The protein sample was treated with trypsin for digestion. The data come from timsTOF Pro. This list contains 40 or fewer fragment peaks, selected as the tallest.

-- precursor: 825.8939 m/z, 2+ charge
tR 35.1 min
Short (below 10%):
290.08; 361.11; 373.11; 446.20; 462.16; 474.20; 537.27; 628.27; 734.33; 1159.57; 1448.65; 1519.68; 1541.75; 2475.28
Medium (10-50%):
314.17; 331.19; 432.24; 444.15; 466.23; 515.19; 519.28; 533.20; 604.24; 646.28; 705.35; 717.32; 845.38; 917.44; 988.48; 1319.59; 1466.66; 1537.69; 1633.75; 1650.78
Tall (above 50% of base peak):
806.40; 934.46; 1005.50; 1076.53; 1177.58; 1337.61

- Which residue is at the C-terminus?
  K (lysine).

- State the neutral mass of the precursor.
  1649.773 Da, found by subtracting 1.00728 from the m/z and multiplying the difference by 2.

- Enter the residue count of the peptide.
  Its length is 15 residues.

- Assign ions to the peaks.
  331.19 y3
432.24 y4
519.28 y5
705.35 y6
806.40 y7
934.46 y8
1005.50 y9
1076.53 y10
1177.58 y11
1337.61 y12
1466.66 y13
1537.69 y14
314.17 b3
474.20 b4
646.28 b6
717.32 b7
845.38 b8
917.44 y8-NH3
988.48 y9-NH3
1159.57 y11-H2O
1319.59 y12-H2O
1448.65 y13-H2O
1519.68 y14-H2O
628.27 b6-H2O
446.20 a4
1650.78 p
290.08 int(EC(cam))
361.11 int(AEC(cam))
462.16 int(AEC(cam)T)

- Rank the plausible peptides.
  IAEC(cam)TAAQTWSTPSK - 0.99

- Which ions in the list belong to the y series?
  y3, y4, y5, y6, y7, y8, y9, y10, y11, y12, y13 and y14.